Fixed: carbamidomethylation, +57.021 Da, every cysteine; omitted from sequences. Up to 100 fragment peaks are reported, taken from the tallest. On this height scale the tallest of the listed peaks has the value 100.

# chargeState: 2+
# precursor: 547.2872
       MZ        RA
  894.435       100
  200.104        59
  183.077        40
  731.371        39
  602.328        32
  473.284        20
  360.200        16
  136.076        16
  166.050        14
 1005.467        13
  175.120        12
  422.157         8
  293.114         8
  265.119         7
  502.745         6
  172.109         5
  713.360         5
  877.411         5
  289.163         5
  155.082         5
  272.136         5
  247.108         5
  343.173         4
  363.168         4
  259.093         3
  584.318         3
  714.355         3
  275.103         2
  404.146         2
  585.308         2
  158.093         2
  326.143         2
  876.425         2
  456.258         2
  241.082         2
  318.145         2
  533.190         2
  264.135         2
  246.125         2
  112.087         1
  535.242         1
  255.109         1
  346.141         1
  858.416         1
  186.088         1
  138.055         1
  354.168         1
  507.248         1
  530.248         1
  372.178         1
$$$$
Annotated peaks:
112.087 R-NH3 immonium
136.076 Y immonium
158.093 y1-NH3
175.120 y1
241.082 b2-H2O
259.093 b2
343.173 y3-NH3
354.168 b3-H2O
360.200 y3
372.178 b3
507.248 a4
535.242 b4
Proposed sequence: [Acetyl]-TDLYAKQGR - 40%
Observed mass: 1092.560 Da

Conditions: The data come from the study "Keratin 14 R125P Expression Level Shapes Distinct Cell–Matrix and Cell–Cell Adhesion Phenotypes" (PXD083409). Source species: Homo sapiens. Sample details: material: integrin adhesion complexes from keratinocytes; time: 72 h culture; extract: DTBP-crosslinked integrin adhesion complex isolation, in-gel trypsin digestion. Digestion: trypsin. The peptides were measured on Q Exactive HF.